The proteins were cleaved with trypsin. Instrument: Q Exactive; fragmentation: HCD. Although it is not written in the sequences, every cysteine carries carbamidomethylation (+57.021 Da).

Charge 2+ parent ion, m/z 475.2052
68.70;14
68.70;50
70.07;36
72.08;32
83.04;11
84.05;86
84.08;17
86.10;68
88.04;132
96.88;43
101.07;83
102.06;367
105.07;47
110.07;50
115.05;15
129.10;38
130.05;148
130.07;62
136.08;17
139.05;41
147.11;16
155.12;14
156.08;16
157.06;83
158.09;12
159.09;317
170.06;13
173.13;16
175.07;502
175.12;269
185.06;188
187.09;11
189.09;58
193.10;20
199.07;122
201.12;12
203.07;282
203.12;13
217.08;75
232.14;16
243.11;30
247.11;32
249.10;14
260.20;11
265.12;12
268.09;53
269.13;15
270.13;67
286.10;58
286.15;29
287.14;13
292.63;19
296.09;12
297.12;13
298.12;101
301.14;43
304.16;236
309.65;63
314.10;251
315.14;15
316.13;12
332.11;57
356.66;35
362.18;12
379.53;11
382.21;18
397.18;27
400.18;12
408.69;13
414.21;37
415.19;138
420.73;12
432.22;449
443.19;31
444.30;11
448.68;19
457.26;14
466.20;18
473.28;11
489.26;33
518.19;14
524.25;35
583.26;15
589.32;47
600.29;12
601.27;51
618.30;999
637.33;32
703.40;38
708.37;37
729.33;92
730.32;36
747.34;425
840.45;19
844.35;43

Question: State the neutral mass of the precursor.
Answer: The expression (m/z − 1.00728) × 2 evaluates to 948.396 Da.

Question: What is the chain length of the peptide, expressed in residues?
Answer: Peptide length = 7 residues.

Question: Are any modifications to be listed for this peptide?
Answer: No.

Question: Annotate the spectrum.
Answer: y1+ = 175.12; y2+ = 304.16; y3+ = 432.22; y4+ = 618.30; y4++ = 309.65; y5+ = 747.34; b2+ = 203.07; b3+ = 332.11; b4+ = 518.19; y1-NH3+ = 158.09; y2-H2O+ = 286.15; y2-NH3+ = 287.14; y3-H2O+ = 414.21; y3-NH3+ = 415.19; y4-H2O+ = 600.29; y4-NH3+ = 601.27; y4-NH3++ = 301.14; y5-H2O+ = 729.33; y6-H2O++ = 408.69; b2-H2O+ = 185.06; b3-H2O+ = 314.10; a1+ = 88.04; a2+ = 175.07; parent-H2O++ = 466.20; SE-CO internal = 189.09; SE-H2O internal = 199.07; SE internal = 217.08; EW-H2O internal = 298.12; WQ internal = 315.14; EW internal = 316.13; E-H2O immonium = 84.05; Q immonium = 101.07; E immonium = 102.06; W immonium = 159.09

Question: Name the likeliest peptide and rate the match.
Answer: DSEWQER, probability 99%

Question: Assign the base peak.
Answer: m/z 618.30 is identified as y4+, representing the last 4 residues (WQER), charge 1+.

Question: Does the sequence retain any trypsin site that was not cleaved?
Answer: No missed cleavages.